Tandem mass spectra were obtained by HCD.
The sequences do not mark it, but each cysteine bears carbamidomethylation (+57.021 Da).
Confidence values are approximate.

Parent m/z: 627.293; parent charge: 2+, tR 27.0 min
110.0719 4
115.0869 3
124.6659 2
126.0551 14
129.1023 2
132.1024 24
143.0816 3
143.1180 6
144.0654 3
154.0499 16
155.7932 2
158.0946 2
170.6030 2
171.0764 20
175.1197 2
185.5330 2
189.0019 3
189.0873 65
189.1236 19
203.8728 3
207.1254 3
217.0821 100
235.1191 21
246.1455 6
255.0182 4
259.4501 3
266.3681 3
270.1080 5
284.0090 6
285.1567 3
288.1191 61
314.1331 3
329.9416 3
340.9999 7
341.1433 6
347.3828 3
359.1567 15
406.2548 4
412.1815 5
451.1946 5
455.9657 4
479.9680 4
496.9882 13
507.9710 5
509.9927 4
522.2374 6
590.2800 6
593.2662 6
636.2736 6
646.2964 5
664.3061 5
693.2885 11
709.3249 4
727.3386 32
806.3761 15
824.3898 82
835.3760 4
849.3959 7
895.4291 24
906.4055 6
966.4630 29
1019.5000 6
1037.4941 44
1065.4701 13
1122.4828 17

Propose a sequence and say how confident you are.
1. SEAAAPHTDAGGGL (confidence 99%)

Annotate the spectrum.
132.10: y1, 189.12: y2, 246.15: y3, 590.28: y7, 727.34: y8, 824.39: y9, 895.43: y10, 966.46: y11, 1037.49: y12, 217.08: b2, 288.12: b3, 359.16: b4, 664.31: b7, 1065.47: b12, 1122.48: b13, 285.16: y4-H2O, 709.32: y8-H2O, 806.38: y9-H2O, 1019.50: y12-H2O, 270.11: b3-H2O, 341.14: b4-H2O, 412.18: b5-H2O, 646.30: b7-H2O, 189.09: a2, 115.09: int AA-CO, 143.08: int AA, 207.13: int PH-CO, 235.12: int PH, 451.19: int PHTD, 110.07: immonium H

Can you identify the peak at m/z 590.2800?
m/z 590.2800 = y7; the last 7 residues (TDAGGGL), charge 1+.